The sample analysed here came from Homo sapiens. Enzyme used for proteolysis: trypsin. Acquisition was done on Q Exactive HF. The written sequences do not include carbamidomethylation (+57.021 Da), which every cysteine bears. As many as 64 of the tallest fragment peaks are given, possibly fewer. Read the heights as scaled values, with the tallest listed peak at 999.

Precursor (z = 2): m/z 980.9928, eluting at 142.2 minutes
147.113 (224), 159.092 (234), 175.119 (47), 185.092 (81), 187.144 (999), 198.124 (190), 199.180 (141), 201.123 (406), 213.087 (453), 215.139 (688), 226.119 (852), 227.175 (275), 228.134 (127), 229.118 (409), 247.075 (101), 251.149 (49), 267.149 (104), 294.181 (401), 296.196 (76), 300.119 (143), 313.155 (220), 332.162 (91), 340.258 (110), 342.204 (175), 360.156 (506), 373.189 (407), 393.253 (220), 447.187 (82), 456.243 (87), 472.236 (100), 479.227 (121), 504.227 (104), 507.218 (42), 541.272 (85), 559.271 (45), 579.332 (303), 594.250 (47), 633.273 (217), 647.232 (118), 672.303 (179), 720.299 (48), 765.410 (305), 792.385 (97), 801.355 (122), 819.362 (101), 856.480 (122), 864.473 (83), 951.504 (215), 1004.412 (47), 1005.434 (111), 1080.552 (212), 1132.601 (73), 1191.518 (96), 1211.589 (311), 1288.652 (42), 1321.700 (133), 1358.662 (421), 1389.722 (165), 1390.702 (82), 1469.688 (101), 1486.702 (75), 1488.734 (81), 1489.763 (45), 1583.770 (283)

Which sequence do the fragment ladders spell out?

In neutral form, the 2+ precursor at m/z 980.9928 has a mass of 1959.971 Da.

y series, C-terminal end first, starting from the mass of water plus a proton (19.018):
y1 147.113: +128.095 = K
y2 294.181: +147.068 = F
y3 393.253: +99.072 = V
y4 579.332: +186.079 = W
y5 765.410: +186.078 = W
y6 864.473: +99.063 = V
y7 951.504: +87.031 = S
y8 1080.552: +129.048 = E
y9 1211.589: +131.037 = M
y10 1358.662: +147.073 = F
y11 1486.702: +128.040 = Q
y12 1583.770: +97.068 = P
Intact peptide (MH+) less the final y ion: 377.21 = a stretch that the mass alone does not identify

Combined: {377.21}PQFMESVWWVFK. These steps give only the mass of each gap.

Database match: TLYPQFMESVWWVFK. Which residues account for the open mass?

Gap 377.21 -> TLY (377.195)
Total: 1959.959 Da calculated, 1959.971 Da from the precursor.

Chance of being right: 99%
Assigned peaks: 147.113 -> y1, 159.092 -> immonium W, 187.144 -> a2, 198.124 -> int(PQ-CO), 215.139 -> b2, 226.119 -> int(PQ), 294.181 -> y2, 373.189 -> int(PQF), 393.253 -> y3, 472.236 -> int(VWW), 504.227 -> int(PQFM), 579.332 -> y4, 633.273 -> int(PQFME), 720.299 -> int(PQFMES), 765.410 -> y5, 792.385 -> y12^2+, 864.473 -> y6, 951.504 -> y7, 1080.552 -> y8, 1211.589 -> y9, 1358.662 -> y10, 1469.688 -> y11-NH3, 1486.702 -> y11, 1583.770 -> y12